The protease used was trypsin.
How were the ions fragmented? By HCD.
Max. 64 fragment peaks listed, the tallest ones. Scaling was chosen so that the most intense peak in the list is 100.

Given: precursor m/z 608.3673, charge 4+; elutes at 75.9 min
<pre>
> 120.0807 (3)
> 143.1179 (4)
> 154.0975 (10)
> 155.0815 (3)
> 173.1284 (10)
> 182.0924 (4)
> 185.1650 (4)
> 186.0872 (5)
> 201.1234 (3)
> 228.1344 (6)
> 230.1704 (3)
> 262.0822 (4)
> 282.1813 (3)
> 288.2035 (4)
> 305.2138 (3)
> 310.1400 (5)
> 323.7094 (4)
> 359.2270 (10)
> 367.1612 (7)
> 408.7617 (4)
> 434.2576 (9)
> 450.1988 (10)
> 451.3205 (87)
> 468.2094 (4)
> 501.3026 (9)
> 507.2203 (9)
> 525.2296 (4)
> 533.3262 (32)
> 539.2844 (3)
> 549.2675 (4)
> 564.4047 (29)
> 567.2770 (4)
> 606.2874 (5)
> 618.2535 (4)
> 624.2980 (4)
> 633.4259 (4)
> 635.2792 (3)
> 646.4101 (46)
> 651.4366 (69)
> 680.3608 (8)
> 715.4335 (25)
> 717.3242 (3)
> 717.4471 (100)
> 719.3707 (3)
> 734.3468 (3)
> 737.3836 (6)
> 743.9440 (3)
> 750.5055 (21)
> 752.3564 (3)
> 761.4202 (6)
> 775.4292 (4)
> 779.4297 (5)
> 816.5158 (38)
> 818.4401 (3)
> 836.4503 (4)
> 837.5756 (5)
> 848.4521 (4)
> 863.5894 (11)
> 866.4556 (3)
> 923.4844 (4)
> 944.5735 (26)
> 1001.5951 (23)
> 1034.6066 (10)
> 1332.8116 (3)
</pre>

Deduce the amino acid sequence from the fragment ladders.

The neutral mass is 2429.440 Da for the 4+ precursor at m/z 608.3673.

y ions in order from the C-terminus, measured from water plus a proton (19.018):
y1 451.3205: +432.3027 = K(+304.21)
y2 564.4047: +113.0842 = L/I
y3 651.4366: +87.0319 = S
y4 750.5055: +99.0689 = V
y5 863.5894: +113.0839 = L/I
y? 1332.8116: +469.2222 = an unread stretch
Last y ion to MH+: 1097.64 = an unread stretch

Take a proton (1.007) as the start and read the b series from the N-terminus:
b1 434.2576: +433.2503 = E with the terminal +304.21
b2 533.3262: +99.0686 = V
b3 646.4101: +113.0839 = L/I
b4 717.4471: +71.0370 = A
b5 816.5158: +99.0687 = V
b6 944.5735: +128.0577 = Q
b7 1001.5951: +57.0216 = G

The complement of y 1332.8116 lies 97.05 from b 1001.5951: P

Partial sequence: (+304.21)-EVLAVQGP[469.2222 Da]LVSLK(+304.21). Mass does not tell L from I, so L stands for either.

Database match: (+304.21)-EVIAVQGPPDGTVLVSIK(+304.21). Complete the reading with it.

469.2222 Da is PDGTV, whose residues add up to 469.217.
The whole peptide comes to 2429.439 Da, against 2429.440 measured.

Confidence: 99%
Annotation: int(GP) (155.0815), int(TV-CO) (173.1284), int(QG) (186.0872), int(TV) (201.1234), int(VQ) (228.1344), intact tag (305.2138), int(PPD) (310.1400), int(GPPD) (367.1612), b1 (434.2576), y1 (451.3205), int(PPDGT) (468.2094), b2 (533.3262), y2 (564.4047), int(PPDGTV) (567.2770), y3-H2O (633.4259), b3 (646.4101), y3 (651.4366), y11++ (715.4335), b4 (717.4471), y12++ (743.9440), y4 (750.5055), b5 (816.5158), y5 (863.5894), b6 (944.5735), b7 (1001.5951), y10 (1332.8116)